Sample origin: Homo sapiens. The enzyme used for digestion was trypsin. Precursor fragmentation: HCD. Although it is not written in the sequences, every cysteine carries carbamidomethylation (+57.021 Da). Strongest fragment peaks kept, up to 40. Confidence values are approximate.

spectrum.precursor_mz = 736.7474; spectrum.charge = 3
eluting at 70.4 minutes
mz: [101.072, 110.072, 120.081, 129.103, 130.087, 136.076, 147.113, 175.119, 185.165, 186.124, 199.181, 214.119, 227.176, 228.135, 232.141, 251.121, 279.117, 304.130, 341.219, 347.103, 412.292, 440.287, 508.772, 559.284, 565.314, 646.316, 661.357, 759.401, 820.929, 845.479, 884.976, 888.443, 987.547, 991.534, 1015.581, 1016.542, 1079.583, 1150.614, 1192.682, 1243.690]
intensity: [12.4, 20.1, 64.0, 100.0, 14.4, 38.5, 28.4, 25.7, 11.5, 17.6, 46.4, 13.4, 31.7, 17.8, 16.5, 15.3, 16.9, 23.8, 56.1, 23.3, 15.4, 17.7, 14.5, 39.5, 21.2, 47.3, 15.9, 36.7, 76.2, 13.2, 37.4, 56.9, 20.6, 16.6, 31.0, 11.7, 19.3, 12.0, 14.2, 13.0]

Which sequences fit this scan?
1. LLNVKPGLEDLKELSPTEGR: confident, 99%

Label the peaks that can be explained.
175.119 -> y1, 232.141 -> y2, 559.284 -> y5, 646.316 -> y6, 759.401 -> y7, 888.443 -> y8, 1016.542 -> y9, 508.772 -> y9++, 565.314 -> y10++, 820.929 -> y15++, 884.976 -> y16++, 991.534 -> y18++, 661.357 -> y18+++, 227.176 -> b2, 341.219 -> b3, 440.287 -> b4, 199.181 -> a2, 412.292 -> a4, 186.124 -> internal-NV-CO, 214.119 -> internal-NV, 228.135 -> internal-LN